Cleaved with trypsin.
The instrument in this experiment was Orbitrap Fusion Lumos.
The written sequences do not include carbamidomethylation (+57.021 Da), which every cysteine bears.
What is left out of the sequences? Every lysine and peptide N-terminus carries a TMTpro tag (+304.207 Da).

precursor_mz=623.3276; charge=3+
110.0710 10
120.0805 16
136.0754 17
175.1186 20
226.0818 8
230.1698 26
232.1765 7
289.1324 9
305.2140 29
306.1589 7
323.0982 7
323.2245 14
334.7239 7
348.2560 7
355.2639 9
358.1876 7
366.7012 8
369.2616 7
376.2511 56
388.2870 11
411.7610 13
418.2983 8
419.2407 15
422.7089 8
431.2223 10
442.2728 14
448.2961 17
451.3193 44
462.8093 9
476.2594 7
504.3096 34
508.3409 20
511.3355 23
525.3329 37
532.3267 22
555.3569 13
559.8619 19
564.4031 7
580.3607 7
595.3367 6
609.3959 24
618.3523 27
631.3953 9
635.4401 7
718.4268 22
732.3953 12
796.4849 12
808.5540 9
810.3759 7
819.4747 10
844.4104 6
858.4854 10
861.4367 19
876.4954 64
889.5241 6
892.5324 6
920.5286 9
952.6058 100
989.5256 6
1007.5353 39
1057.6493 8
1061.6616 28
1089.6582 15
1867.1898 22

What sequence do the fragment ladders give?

The 3+ precursor ion, m/z 623.3276, has neutral mass 1866.961 Da.

We read the y series from the C-terminus, starting from water plus a proton (19.018):
y1 175.1186: +156.1008 = R
y2 306.1589: +131.0403 = M
y3 419.2407: +113.0818 = L/I
y4 532.3267: +113.0860 = L/I
y5 631.3953: +99.0686 = V
y6 718.4268: +87.0315 = S
y7 819.4747: +101.0479 = T
y8 876.4954: +57.0207 = G
y9 1007.5353: +131.0399 = M
What remains between the final y ion and the whole peptide (MH+)? 860.43 = a gap, not read here

Start at 1.007 (a proton) and follow the b series from the N-terminus:
b1 376.2511: +375.2438 = A with the terminal +304.21
b2 504.3096: +128.0585 = Q
b3 618.3523: +114.0427 = N
b4 732.3953: +114.0430 = N
b5 861.4367: +129.0414 = E

Peptide match AQNNEMGTSVLIMR; calc. mass 1866.962 Da. The mass differences alone cannot distinguish L from I.

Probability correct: 0.99
Fragment ions: 175.1186 = y1, 306.1589 = y2, 419.2407 = y3, 532.3267 = y4, 631.3953 = y5, 718.4268 = y6, 819.4747 = y7, 876.4954 = y8, 1007.5353 = y9, 376.2511 = b1, 504.3096 = b2, 618.3523 = b3, 732.3953 = b4, 861.4367 = b5, 289.1324 = y2-NH3, 858.4854 = y8-H2O, 989.5256 = y9-H2O, 844.4104 = b5-NH3, 348.2560 = a1, 305.2140 = tag ion